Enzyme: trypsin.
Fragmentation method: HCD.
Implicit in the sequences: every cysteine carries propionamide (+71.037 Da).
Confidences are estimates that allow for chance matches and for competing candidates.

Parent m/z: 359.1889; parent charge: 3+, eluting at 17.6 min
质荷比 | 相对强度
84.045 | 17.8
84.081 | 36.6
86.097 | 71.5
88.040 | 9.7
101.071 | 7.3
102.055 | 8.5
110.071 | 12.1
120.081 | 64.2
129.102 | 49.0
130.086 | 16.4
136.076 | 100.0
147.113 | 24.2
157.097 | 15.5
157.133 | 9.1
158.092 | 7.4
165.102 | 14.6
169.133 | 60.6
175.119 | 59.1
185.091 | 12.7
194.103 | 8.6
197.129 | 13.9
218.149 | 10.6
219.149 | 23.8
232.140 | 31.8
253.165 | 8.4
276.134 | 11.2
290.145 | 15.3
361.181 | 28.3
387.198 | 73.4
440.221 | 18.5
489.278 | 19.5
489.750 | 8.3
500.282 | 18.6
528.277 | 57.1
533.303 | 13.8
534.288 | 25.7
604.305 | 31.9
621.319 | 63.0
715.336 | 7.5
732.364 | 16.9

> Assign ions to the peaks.
84.045  immonium E-H2O
84.081  immonium K-NH3
88.040  immonium D
101.071  immonium Q
102.055  immonium E
120.081  immonium F
158.092  y1-NH3+
169.133  a2+
175.119  y1+
197.129  b2+
232.140  y2+
361.181  y3+
440.221  y7++
489.278  y4+
489.750  y8++
604.305  y5+
715.336  y6-NH3+
732.364  y6+

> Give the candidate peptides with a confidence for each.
{"PVFQDKEGR": "confident"}